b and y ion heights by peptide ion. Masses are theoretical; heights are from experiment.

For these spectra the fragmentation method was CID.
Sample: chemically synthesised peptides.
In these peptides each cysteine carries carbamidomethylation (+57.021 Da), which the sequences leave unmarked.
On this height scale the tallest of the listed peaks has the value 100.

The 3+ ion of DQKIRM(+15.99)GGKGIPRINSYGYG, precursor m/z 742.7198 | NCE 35
994.528(100) [b18^2+]
1026.500(47) [y9]
600.830(40) [b11^2+]
966.018(37) [b17^2+]
649.356(17) [b12^2+]
515.777(10) [b9^2+]
840.970(10) [b15^2+]
1196.606(10) [y11]
691.365(9) [y13^2+]
871.444(8) [y16^2+]
727.406(7) [b13^2+]
570.296(7) [y10^2+]
929.448(7) [y8]
992.033(6) [y18^2+]
641.373(5) [b5]
783.948(5) [b14^2+]
544.287(4) [b10^2+]
902.451(4) [b8]
660.262(4) [y6]
546.219(4) [y5]
239.103(4) [y2]
485.272(4) [b4]
788.408(3) [b6]
244.093(3) [b2]
884.486(3) [b16^2+]
296.124(3) [y3]
459.187(3) [y4]
1139.584(3) [y10]
598.807(2) [y11^2+]
1030.546(2) [b9]
1200.652(2) [b11]
423.219(2) [b7^2+]
845.430(2) [b7]
793.393(2) [y15^2+]
372.188(2) [b3]
465.227(1) [y8^2+]
243.140(1) [b4^2+]
1087.568(1) [b10]
321.190(1) [b5^2+]
773.346(1) [y7]
1324.701(1) [y12]
1076.060(1) [b19^2+]
1381.722(1) [y13]

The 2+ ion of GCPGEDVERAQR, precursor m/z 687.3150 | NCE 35
578.789(100) [y10^2+]
379.717(63) [y6^2+]
758.427(49) [y6]
530.263(37) [y9^2+]
530.316(37) [y4]
1199.511(34) [b11]
437.230(34) [y7^2+]
374.215(25) [y3]
1000.415(14) [b9]
659.358(9) [y5]
873.454(8) [y7]
844.314(8) [b8]
1156.571(7) [y10]
616.203(6) [b6]
501.176(6) [b5]
303.178(5) [y2]
1071.452(4) [b10]
218.059(4) [b2]
500.711(3) [b9^2+]
1059.518(2) [y9]
715.272(2) [b7]
600.259(2) [b11^2+]
1002.496(1) [y8]
372.134(1) [b4]
536.230(1) [b10^2+]
315.112(1) [b3]

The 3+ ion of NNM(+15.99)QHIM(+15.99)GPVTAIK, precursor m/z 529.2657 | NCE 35
679.352(100) [y12^2+]
605.834(34) [y11^2+]
685.424(24) [y7]
736.373(19) [y13^2+]
504.187(16) [b4]
541.805(14) [y10^2+]
832.460(9) [y8]
229.093(7) [b2]
416.733(7) [y8^2+]
628.282(7) [b11^2+]
628.403(7) [y6]
641.246(6) [b5]
376.129(6) [b3]
479.697(6) [b8^2+]
432.282(5) [y4]
314.705(5) [y6^2+]
720.342(5) [b13^2+]
663.800(4) [b12^2+]
343.216(4) [y7^2+]
451.186(4) [b7^2+]
377.669(3) [b6^2+]
331.234(1) [y3]
260.197(1) [y2]
945.544(1) [y9]
321.127(1) [b5^2+]
754.330(1) [b6]
577.758(1) [b10^2+]
266.179(1) [y5^2+]
216.644(1) [y4^2+]
531.350(1) [y5]
901.365(1) [b7]
1082.603(1) [y10]
958.387(1) [b8]
166.121(1) [y3^2+]
1326.593(1) [b12]
1055.440(1) [b9]
1154.508(1) [b10]
1255.556(1) [b11]

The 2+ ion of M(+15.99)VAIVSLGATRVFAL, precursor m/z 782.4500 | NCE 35
716.903(100) [b14^2+]
681.384(87) [b13^2+]
1214.693(61) [b12]
607.850(54) [b12^2+]
834.483(40) [y8]
1115.624(38) [b11]
558.316(34) [b11^2+]
1034.599(25) [y10]
1133.668(19) [y11]
350.207(14) [y3]
706.425(13) [y6]
730.417(12) [b7]
318.148(11) [b3]
605.377(10) [y5]
530.301(10) [b5]
431.232(10) [b4]
947.567(9) [y9]
1361.761(8) [b13]
449.276(8) [y4]
858.475(7) [b9]
1246.752(6) [y12]
959.523(6) [b10]
1317.789(6) [y13]
617.333(5) [b6]
247.111(4) [b2]
623.880(4) [y12^2+]
659.398(3) [y13^2+]
777.462(2) [y7]
567.338(2) [y11^2+]
474.287(1) [y9^2+]
417.745(1) [y8^2+]
787.438(1) [b8]
389.235(1) [y7^2+]
1432.798(1) [b14]
1416.857(1) [y14]

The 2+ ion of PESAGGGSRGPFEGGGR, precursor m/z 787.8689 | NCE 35
674.821(100) [y15^2+]
1229.555(26) [b13]
346.183(22) [y4]
776.369(21) [y8]
631.305(9) [y14^2+]
719.347(8) [y7]
799.369(7) [b9]
739.343(5) [y16^2+]
1400.619(4) [b16]
856.391(4) [b10]
1100.512(4) [b12]
314.135(3) [b3]
622.294(3) [y6]
595.787(3) [y13^2+]
475.226(3) [y5]
538.765(3) [y11^2+]
567.276(2) [y12^2+]
615.281(2) [b13^2+]
1019.502(2) [y10]
556.236(1) [b7]
672.302(1) [b15^2+]
510.254(1) [y10^2+]
550.760(1) [b12^2+]
385.172(1) [b4]
643.268(1) [b8]
289.162(1) [y3]
499.215(1) [b6]
932.470(1) [y9]
1286.576(1) [b14]
700.813(1) [b16^2+]
466.738(1) [y9^2+]
227.103(1) [b2]
442.193(1) [b5]
1343.597(1) [b15]
953.444(1) [b11]
1133.545(1) [y12]
477.225(1) [b11^2+]
1076.523(1) [y11]
400.188(1) [b9^2+]
1190.566(1) [y13]
1348.635(1) [y15]
388.688(1) [y8^2+]
1261.603(1) [y14]
232.140(1) [y2]

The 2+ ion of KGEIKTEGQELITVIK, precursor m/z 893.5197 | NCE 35
829.472(100) [y15^2+]
1230.694(66) [y11]
763.925(66) [b14^2+]
820.467(62) [b15^2+]
1000.604(45) [y9]
1326.726(39) [b12]
556.345(34) [b5]
786.436(32) [b7]
1129.646(24) [y10]
1358.789(24) [y12]
663.867(24) [b12^2+]
428.250(24) [b4]
1213.642(23) [b11]
460.313(23) [y4]
1526.842(22) [b14]
657.393(21) [b6]
1100.558(19) [b10]
607.325(18) [b11^2+]
971.516(15) [b9]
736.440(15) [y13^2+]
714.391(14) [b13^2+]
686.481(13) [y6]
1427.774(13) [b13]
1471.873(11) [y13]
573.397(10) [y5]
815.524(9) [y7]
800.961(9) [y14^2+]
679.898(8) [y12^2+]
359.265(7) [y3]
315.166(6) [b3]
843.457(6) [b8]
1639.927(6) [b15]
943.582(4) [y8]
260.197(3) [y2]
550.783(3) [b10^2+]
486.261(3) [b9^2+]
472.295(1) [y8^2+]
1657.937(1) [y15]
615.851(1) [y11^2+]
500.806(1) [y9^2+]
565.327(1) [y10^2+]
422.232(1) [b8^2+]

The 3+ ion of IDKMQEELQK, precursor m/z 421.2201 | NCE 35
574.784(100) [y9^2+]
517.271(23) [y8^2+]
517.298(23) [y4]
229.118(2) [b2]
388.255(2) [y3]
646.341(2) [y5]
905.440(1) [y7]
558.274(1) [b9^2+]
373.181(1) [b6^2+]
494.244(1) [b8^2+]
147.113(1) [y1]
774.399(1) [y6]
616.312(1) [b5]
437.702(1) [b7^2+]
874.398(1) [b7]
275.171(1) [y2]
453.223(1) [y7^2+]
488.254(1) [b4]
357.213(1) [b3]
387.703(1) [y6^2+]
308.660(1) [b5^2+]
745.355(1) [b6]
987.482(1) [b8]
259.153(1) [y4^2+]
179.110(1) [b3^2+]
138.089(1) [y2^2+]
323.674(1) [y5^2+]

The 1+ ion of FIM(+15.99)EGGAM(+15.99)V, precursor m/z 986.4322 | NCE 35
869.353(100) [b8]
722.318(68) [b7]
726.280(50) [y7]
579.244(21) [y6]
651.281(14) [b6]
450.202(11) [y5]
594.259(10) [b5]
537.238(9) [b4]
408.195(6) [b3]
839.364(2) [y8]
393.180(1) [y4]
336.159(1) [y3]